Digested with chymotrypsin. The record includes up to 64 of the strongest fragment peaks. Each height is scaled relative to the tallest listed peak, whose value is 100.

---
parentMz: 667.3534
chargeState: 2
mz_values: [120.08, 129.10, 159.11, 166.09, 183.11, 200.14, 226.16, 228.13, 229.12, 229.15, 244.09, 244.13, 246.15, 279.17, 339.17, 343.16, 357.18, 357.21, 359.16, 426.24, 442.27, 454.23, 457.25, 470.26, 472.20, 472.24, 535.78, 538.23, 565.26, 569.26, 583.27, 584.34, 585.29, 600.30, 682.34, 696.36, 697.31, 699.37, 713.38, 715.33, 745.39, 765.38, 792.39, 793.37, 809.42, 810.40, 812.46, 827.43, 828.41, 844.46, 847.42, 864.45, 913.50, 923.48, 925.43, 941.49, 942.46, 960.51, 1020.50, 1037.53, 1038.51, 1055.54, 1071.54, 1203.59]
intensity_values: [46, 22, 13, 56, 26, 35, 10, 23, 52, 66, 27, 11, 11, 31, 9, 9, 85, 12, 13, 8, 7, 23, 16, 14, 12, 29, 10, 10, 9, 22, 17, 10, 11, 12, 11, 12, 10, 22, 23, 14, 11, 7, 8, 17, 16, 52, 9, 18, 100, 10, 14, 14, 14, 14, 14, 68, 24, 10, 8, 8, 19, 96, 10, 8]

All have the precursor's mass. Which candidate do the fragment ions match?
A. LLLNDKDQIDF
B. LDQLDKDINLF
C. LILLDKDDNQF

Select B (LDQLDKDINLF).

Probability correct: 0.99
Peak annotations:
120.08 → imm(F)
166.09 → y1
200.14 → IN-CO internal
228.13 → IN internal
229.12 → b2
244.09 → DQ internal
244.13 → DK internal
279.17 → y2
339.17 → b3-H2O
343.16 → DIN internal
357.18 → b3
357.21 → LDK internal
359.16 → DKD internal
442.27 → a4
470.26 → b4
472.20 → DQLD internal
472.24 → LDKD internal
585.29 → b5
696.36 → b6-NH3
713.38 → b6
810.40 → b7-H2O
828.41 → b7
847.42 → y7-NH3
864.45 → y7
913.50 → a8
923.48 → b8-H2O
941.49 → b8
960.51 → y8-NH3
1037.53 → b9-H2O
1038.51 → b9-NH3
1055.54 → b9
1203.59 → y10-NH3